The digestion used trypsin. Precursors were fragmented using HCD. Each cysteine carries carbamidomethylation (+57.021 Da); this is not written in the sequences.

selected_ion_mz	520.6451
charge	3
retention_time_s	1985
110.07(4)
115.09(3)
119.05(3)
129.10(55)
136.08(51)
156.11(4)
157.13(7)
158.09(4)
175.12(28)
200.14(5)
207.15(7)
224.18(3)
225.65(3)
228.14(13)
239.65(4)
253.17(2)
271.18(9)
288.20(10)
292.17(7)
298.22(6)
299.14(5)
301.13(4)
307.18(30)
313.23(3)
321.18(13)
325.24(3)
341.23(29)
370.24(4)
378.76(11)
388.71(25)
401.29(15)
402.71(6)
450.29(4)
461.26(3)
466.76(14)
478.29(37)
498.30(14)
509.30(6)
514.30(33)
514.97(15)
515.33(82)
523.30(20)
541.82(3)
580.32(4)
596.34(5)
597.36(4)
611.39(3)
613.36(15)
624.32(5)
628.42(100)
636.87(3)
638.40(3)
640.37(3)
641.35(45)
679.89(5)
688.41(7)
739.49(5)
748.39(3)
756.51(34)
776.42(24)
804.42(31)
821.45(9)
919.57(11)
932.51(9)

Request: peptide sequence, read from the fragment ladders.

Converting the precursor at m/z 520.6451 (3+) to neutral mass gives 1558.913 Da.

From the C-terminus, the y series, with water plus one proton (19.018) as its origin:
y1 175.12: +156.10 = R
y2 288.20: +113.08 = L/I
y3 401.29: +113.09 = L/I
y4 515.33: +114.04 = N
y5 628.42: +113.09 = L/I
y6 756.51: +128.09 = K
y7 919.57: +163.06 = Y
Spacing between the final y ion and MH+: 640.35 = an unresolved gap

Starting from a proton (1.007), the b series reads from the N-terminus:
b(n) 341.23: +340.22 = an unresolved gap
b(n) 478.29: +137.06 = H
b(n) 641.35: +163.06 = Y
b(n) 804.42: +163.07 = Y
b(n) 932.51: +128.09 = K

Sequence with mass gaps: {340.22}HYYKLNLLR. Mass does not tell L from I, so L stands for either.

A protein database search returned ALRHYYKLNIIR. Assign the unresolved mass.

340.22 Da is ALR, whose residues add up to 340.222.
Total: 1558.910 Da calculated, 1558.913 Da from the precursor.

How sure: confident, 99%
Assigned peaks: y5 (628.42), y4 (515.33), immonium Y (136.08), b5 (641.35), b4 (478.29), y6 (756.51), b8-H2O++ (514.30), b6 (804.42), b3 (341.23), y1 (175.12), a6 (776.42), b8++ (523.30), a5 (613.36), p-NH3+++ (514.97), y3 (401.29), b7++ (466.76), y4-NH3 (498.30), internal-LN (228.14), b5++ (321.18), y7 (919.57), y6++ (378.76), y2 (288.20), y2-NH3 (271.18), b7 (932.51), a2 (157.13), internal-YK (292.17), y10++ (688.41), b6++ (402.71), b5-NH3 (624.32), internal-LN-CO (200.14), y10-NH3++ (679.89), a4 (450.29), y1-NH3 (158.09), b9++ (580.32), b4++ (239.65), internal-HY (301.13), immonium H (110.07), y6-NH3++ (370.24), b10++ (636.87), y5-NH3 (611.39), b4-NH3 (461.26), a3 (313.23), y8++ (541.82)